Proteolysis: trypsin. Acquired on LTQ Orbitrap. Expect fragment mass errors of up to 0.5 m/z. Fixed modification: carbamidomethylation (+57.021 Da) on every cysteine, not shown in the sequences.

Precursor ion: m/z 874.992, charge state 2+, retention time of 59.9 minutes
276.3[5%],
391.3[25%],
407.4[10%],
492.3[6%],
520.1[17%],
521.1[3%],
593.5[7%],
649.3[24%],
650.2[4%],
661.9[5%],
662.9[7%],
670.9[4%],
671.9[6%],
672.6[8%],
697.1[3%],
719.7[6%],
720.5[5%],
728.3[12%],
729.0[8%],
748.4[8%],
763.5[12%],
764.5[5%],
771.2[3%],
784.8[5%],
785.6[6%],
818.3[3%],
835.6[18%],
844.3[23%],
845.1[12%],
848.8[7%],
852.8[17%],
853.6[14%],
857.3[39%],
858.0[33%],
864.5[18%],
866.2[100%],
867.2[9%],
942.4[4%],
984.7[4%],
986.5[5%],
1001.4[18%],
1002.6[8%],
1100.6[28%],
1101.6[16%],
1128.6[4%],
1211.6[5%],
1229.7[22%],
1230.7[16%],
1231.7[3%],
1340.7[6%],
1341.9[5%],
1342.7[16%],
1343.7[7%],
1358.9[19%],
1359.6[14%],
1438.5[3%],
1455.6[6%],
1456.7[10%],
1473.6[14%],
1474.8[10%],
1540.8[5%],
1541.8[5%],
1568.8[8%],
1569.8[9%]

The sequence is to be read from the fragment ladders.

The 2+ precursor ion, m/z 874.992, has neutral mass 1747.969 Da.

y series | from C-terminus | start H2O + H+ (19.018):
y ion 407.4: +388.4 = an unassigned stretch
y ion 593.5: +186.1 = maybe W, or A + D, or E + G, or S + V; order not shown
y ion 763.5: +170.0 = maybe A + V, or G + L/I; order not shown
y ion 864.5: +101.0 = T
y ion 1001.4: +136.9 = H
y ion 1100.6: +99.2 = V
y ion 1229.7: +129.1 = E
y ion 1358.9: +129.2 = E
y ion 1473.6: +114.7 = D
Between the last y ion and the whole peptide (MH+): 275.4 = maybe C(+57.02) + D, or F + K/Q, or K/Q + M(+15.99); order not shown

b ions, from the N-terminus, starting at a proton (1.007):
b ion 391.3: +390.3 = an unassigned stretch
b ion 520.1: +128.8 = E
b ion 649.3: +129.2 = E
b ion 748.4: +99.1 = V
b ion 986.5: +238.1 = maybe H + T; order not shown
b ion 1342.7: +356.2 = an unassigned stretch
b ion 1568.8: +226.1 = maybe E + P, or L/I + L/I; order not shown
Between the last b ion and the whole peptide (MH+ - H2O): 162.2 = an unassigned stretch

The steps fix [275.4 Da]DEEVHT[170.0 Da][186.1 Da][226.1 Da][162.2 Da], where a mass stands for residues that they leave open.

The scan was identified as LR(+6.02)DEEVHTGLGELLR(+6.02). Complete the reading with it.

LR(+6.02) weighs 275.205, for the gap of 275.4.
GL weighs 170.106, for the gap of 170.0.
GE weighs 186.064, for the gap of 186.1.
LL weighs 226.168, for the gap of 226.1.
R(+6.02) weighs 162.121, for the gap of 162.2.
Total: 1747.962 Da calculated, 1747.969 Da from the precursor.

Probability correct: 99%
Assignments: b3 = 391.3, y3 = 407.4, a4 = 492.3, b4 = 520.1, b4 iso1 = 521.1, y5 = 593.5, b5 = 649.3, b5 iso1 = 650.2, y12-H2O++ = 670.9, b13++ or y13-H2O++ = 728.3, b6 = 748.4, y7 = 763.5, y7 iso1 = 764.5, y8 = 864.5, parent-H2O++ = 866.2, y9-NH3 = 984.7, b8 = 986.5, y9 = 1001.4, y9 iso1 = 1002.6, y10 = 1100.6, y10 iso1 = 1101.6, a10 = 1128.6, y11-H2O = 1211.6, y11 = 1229.7, y11 iso1 = 1230.7, y12-H2O = 1340.7, b12 = 1342.7, b12 iso1 = 1343.7, y12 = 1358.9, y13-NH3 = 1456.7, y13 = 1473.6, y13 iso1 = 1474.8, a14 = 1540.8, b14 = 1568.8, b14 iso1 = 1569.8